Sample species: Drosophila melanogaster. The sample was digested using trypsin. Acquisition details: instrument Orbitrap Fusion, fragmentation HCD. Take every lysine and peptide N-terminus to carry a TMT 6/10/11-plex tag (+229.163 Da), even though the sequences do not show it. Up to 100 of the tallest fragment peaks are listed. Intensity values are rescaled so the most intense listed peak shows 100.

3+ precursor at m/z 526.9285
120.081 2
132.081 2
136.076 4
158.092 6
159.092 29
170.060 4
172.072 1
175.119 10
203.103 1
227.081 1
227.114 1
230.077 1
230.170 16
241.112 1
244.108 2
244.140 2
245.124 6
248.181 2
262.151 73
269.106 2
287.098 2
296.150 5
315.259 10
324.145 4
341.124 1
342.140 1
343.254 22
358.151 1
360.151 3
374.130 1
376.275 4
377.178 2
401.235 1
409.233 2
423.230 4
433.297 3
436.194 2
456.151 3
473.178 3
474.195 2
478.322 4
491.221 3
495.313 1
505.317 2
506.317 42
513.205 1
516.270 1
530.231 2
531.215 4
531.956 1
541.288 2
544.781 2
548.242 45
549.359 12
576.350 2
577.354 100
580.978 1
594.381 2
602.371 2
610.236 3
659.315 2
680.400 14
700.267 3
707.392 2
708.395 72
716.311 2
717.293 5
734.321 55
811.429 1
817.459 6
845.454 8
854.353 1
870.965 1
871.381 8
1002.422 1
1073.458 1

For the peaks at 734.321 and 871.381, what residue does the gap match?
The gap amounts to 137.060; the matching residue is histidine (H) at residue mass 137.059.

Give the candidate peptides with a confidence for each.
  IYAMHWGNDSR (high)

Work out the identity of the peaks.
136.08 = imm(Y), 158.09 = y1-17, 159.09 = imm(W), 172.07 = GN internal, 175.12 = y1, 230.08 = ND internal, 230.17 = intact tag, 241.11 = MH-28 internal, 244.11 = WG internal, 244.14 = y2-18, 245.12 = y2-17, 262.15 = y2, 269.11 = MH internal, 287.10 = GND internal, 296.15 = HW-28 internal, 315.26 = a1, 324.15 = HW internal, 343.25 = b1, 358.15 = WGN internal, 360.15 = y3-17, 374.13 = GNDS internal, 377.18 = y3, 423.23 = b5^2, 436.19 = y7^2, 473.18 = WGND internal, 474.20 = y4-17, 478.32 = a2, 491.22 = y4, 506.32 = b2, 516.27 = b6^2, 530.23 = y5-18, 531.22 = y5-17, 544.78 = b7^2, 548.24 = y5, 549.36 = a3, 577.35 = b3, 659.32 = b9^2, 680.40 = a4, 708.40 = b4, 716.31 = y6-18, 717.29 = y6-17, 734.32 = y6, 817.46 = a5, 845.45 = b5, 854.35 = y7-17, 871.38 = y7, 1002.42 = y8, 1073.46 = y9

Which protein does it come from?
Guanine nucleotide-binding protein subunit beta-1 (Gbeta13F, P26308), residues 58 to 68.

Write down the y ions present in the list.
y1, y2, y3, y4, y5, y6, y7, y8 and y9.

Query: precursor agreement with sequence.
The m/z calculates to 526.9277, so the error is +1.6 ppm.